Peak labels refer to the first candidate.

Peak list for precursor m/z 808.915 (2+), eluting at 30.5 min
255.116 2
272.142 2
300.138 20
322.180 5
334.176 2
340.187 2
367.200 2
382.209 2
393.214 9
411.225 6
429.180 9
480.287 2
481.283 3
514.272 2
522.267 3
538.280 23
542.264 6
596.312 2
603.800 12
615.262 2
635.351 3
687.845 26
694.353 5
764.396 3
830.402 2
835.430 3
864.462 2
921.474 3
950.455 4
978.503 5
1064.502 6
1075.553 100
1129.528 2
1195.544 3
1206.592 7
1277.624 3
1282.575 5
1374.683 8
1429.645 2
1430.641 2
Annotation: y6 694.35 | y8 864.46 | y9 921.47 | y10 978.50 | y11 1075.55 | y11++ 538.28 | y12 1206.59 | y12++ 603.80 | y13 1277.62 | y14 1374.68 | y14++ 687.85 | b3 340.19 | b4 411.23 | b5 542.26 | b3-H2O 322.18 | b4-H2O 393.21 | a5 514.27 | int PAM 300.14 | int PGGGI 382.21
Best match: EIPAMPGGGISFVDAR [0.45] or ELPAMPGGGISFVDAR [0.45]
I/L variants: identical fragment masses.
Probably mixed in: SVFSMNDAEIAEFR/2 at m/z 808.37, with b3 334.18 | y4 522.27 | y5 635.35 | y6 764.40 | y7 835.43 | y8 950.46 | y9 1064.50 | y10 1195.54 | y11 1282.58 | y12 1429.65

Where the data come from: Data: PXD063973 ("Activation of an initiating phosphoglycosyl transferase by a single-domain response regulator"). Biological source: Myxococcus xanthus DK 1622. The sample: strain: DK1622 background; material: cells. The enzyme used for digestion was trypsin. Acquisition details: instrument Orbitrap Exploris 480, fragmentation HCD.